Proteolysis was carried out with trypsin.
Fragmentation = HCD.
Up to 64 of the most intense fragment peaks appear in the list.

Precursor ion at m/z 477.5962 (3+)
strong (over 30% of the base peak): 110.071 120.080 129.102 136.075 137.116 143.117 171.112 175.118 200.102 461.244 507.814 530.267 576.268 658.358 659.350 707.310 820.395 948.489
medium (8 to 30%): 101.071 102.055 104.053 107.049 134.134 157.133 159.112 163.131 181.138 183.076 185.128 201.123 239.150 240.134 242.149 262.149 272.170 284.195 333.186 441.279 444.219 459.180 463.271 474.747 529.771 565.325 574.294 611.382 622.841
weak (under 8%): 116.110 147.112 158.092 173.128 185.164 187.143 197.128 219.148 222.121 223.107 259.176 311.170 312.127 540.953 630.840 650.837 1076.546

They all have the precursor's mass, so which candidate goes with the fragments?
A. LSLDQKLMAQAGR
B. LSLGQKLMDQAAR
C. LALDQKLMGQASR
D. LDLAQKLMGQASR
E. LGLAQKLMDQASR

Option E: LGLAQKLMDQASR.

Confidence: secure, 99%
Fragment assignments: 101.07 imm Q | 104.05 imm M | 143.12 a2 | 157.13 internal LA-CO | 158.09 y1-NH3 | 171.11 b2 | 175.12 y1 | 185.13 internal LA | 200.10 internal AQ | 222.12 y4-H2O²⁺ | 242.15 internal GLA | 262.15 y2 | 284.20 b3 | 333.19 y3 | 441.28 internal LAQK | 444.22 y4-NH3 | 461.24 y4 | 474.75 y8²⁺ | 529.77 y9-H2O²⁺ | 530.27 y9-NH3²⁺ | 574.29 y10²⁺ | 576.27 y5 | 611.38 b6 | 630.84 y11²⁺ | 650.84 y12-NH3²⁺ | 659.35 y12²⁺ | 707.31 y6 | 820.40 y7 | 948.49 y8 | 1076.55 y9